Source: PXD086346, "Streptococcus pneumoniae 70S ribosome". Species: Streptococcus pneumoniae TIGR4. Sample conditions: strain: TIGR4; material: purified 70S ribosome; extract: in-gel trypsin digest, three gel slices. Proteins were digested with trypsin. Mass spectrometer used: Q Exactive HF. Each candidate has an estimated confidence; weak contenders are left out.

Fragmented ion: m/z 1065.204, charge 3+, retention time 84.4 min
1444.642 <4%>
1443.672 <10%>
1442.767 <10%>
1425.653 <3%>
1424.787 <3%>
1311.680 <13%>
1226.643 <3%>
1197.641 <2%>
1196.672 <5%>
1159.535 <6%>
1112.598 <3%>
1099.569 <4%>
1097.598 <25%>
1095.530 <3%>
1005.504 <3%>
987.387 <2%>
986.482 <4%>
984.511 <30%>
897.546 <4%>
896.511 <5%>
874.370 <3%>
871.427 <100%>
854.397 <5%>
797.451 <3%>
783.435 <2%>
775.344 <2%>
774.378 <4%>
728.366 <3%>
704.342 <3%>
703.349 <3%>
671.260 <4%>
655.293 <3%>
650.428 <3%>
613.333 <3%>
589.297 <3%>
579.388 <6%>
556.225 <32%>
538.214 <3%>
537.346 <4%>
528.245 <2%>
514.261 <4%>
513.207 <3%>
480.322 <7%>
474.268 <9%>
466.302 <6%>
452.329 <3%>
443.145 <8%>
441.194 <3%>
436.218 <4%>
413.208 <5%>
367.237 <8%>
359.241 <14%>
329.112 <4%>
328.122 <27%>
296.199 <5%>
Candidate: LGIPVVAM[+15.9949]VDTNTDPDDIDVIIPANDDAIR
Certainty: 0.99
Modifications: oxidation on M8 | Monoisotopic mass: 3192.5860 Da | Backbone bonds with an ion: 18 of 29 | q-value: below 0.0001 | Protein match: Small ribosomal subunit protein uS2 (rpsB, Q97N56) | Protein positions: 179-208 | Organism: Streptococcus pneumoniae | Measured neutral mass: 3192.590 Da
What each peak is:
ion	m/z
y8	871.427
int(PDDID)	556.225
y9	984.511
y10	1097.598
y3	359.241
y12	1311.680
y4	474.268
int(GIPV)	367.237
int(DPDD)	443.145
b5	480.322
b6	579.388
b9	896.511
y11	1196.672
int(PVV)	296.199
y8-NH3	854.397
y7	774.378
y8^2	436.218
b8	797.451
y5	589.297
b7	650.428
int(PDDIDV)	655.293
y6	703.349
b11	1112.598
y13	1424.787
b12	1226.643